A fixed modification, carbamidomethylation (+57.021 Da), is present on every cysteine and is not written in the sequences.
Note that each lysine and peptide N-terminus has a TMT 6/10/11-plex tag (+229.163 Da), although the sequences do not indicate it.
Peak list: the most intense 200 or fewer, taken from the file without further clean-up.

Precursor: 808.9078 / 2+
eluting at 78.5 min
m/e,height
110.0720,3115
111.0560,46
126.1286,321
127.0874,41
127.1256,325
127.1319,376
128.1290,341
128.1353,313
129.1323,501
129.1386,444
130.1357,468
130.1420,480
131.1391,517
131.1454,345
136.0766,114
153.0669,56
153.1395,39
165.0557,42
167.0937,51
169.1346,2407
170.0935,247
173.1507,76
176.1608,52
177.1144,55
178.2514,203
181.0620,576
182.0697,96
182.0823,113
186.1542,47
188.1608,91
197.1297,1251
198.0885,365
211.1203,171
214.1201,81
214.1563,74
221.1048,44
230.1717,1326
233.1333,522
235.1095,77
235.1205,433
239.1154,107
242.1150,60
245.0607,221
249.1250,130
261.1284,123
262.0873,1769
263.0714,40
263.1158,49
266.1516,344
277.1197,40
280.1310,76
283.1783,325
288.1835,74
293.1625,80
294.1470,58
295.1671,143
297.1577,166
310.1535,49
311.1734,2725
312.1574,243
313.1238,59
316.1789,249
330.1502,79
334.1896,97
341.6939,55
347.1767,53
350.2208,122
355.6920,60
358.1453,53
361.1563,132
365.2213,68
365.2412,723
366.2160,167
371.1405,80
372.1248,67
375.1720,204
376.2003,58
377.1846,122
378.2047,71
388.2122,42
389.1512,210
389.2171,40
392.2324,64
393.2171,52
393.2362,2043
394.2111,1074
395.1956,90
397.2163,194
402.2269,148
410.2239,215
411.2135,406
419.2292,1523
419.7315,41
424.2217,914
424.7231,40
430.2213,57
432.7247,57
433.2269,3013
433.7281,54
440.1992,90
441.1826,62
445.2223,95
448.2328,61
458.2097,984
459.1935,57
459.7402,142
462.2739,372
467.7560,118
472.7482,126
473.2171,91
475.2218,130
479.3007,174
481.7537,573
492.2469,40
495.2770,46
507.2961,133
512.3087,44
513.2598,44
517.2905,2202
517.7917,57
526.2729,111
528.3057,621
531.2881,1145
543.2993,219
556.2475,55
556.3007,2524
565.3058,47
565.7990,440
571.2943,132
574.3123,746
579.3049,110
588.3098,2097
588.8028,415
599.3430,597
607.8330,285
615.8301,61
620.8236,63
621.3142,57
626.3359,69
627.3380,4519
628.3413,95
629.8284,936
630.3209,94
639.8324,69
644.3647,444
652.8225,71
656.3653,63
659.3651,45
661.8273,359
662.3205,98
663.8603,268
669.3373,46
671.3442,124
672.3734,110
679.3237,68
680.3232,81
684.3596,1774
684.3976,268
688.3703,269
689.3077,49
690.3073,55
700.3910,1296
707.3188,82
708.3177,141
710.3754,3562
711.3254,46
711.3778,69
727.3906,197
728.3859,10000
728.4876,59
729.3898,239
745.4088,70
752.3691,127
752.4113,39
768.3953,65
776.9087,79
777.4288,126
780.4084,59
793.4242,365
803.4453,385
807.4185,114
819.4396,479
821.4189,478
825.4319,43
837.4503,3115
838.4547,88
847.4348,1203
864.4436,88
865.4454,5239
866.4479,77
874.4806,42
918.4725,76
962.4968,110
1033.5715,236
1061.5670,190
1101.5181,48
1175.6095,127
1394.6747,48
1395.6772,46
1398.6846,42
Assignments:
  182.08 y1
  295.17 y2
  556.25 y4
  752.37 y6
  445.22 y7++
  393.24 b1
  556.30 b2
  627.34 b3
  728.39 b4
  865.45 b5
  433.23 b5++
  962.50 b6
  481.75 b6++
  1061.57 b7
  531.29 b7++
  1175.61 b8
  588.31 b8++
  661.83 b9++
  378.20 y3-CH4SO
  492.25 y4-CH4SO
  688.37 y6-CH4SO
  825.43 y7-CH4SO
  710.38 b4-H2O
  847.43 b5-H2O
  424.22 b5-H2O++
  472.75 b6-H2O++
  579.30 b8-H2O++
  652.82 b9-H2O++
  365.24 a1
  528.31 a2
  599.34 a3
  700.39 a4
  837.45 a5
  1033.57 a7
  776.91 p-CH4SO++
  169.13 internal-PV-CO
  197.13 internal-PV
  211.12 internal-TH-CO
  214.12 internal-VN
  221.10 internal-TH-H2O
  233.13 internal-M(ox)I-CO
  235.11 internal-YA
  235.12 internal-HP
  239.12 internal-TH
  261.13 internal-M(ox)I
  262.09 internal-NM(ox)
  310.15 internal-ATH
  311.17 internal-PVN
  334.19 internal-HPV
  361.16 internal-VNM(ox)
  375.17 internal-NM(ox)I
  448.23 internal-HPVN
  458.21 internal-PVNM(ox)
  473.22 internal-YATH
  571.29 internal-PVNM(ox)I
  110.07 immonium H
  136.08 immonium Y
  230.17 intact tag
  126.13 reporter
  127.13 reporter
  127.13 reporter
  128.13 reporter
  128.14 reporter
  129.13 reporter
  129.14 reporter
  130.14 reporter
  130.14 reporter
  131.14 reporter
  131.15 reporter
  424.72 b5-H2O++ 13C
  433.73 b5++ 13C
  628.34 b3 13C
  711.38 b4-H2O 13C
  729.39 b4 13C
  838.45 a5 13C
  866.45 b5 13C
Proposed sequence: YYATHPVNM(ox)IY
How sure: very strong
Modified residues: oxidation on M9; Molecular formula: C73[13C]4H110N15[15N]O20S; Calculated mass: 1615.7908 Da; Intensity explained: 74%; Bonds covered: 10 of 10; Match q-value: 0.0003; Protein: Alanine--glyoxylate transaminase (Dhaf_4850, B8G0A9); Protein positions: 243-253; Organism: Desulfitobacterium hafniense; Observed mass: 1615.801 Da; Specificity: one end was not made by the enzyme; Order not fixed by the main ion series: none

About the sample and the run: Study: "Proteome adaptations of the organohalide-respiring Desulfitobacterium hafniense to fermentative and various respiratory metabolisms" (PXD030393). The sample was taken from Desulfitobacterium hafniense DCB-2. The proteins underwent trypsin digestion. Instrument and fragmentation method: Orbitrap Fusion Lumos, HCD.